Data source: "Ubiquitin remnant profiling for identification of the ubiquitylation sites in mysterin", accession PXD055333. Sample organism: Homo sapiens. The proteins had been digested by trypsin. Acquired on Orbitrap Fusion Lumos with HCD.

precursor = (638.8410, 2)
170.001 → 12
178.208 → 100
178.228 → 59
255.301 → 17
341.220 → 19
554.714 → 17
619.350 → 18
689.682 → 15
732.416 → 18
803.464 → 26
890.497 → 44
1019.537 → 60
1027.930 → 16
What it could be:
#1 SGIESALK[+114.0429]ETK: leaning, 75%
#2 SGIESALKETK[+114.0429]: doubtful, 25%
Measured neutral mass: 1275.667 Da
Peak labels, taking the likeliest candidate: 619.350 -> y4+; 732.416 -> y5+; 803.464 -> y6+; 890.497 -> y7+; 1019.537 -> y8+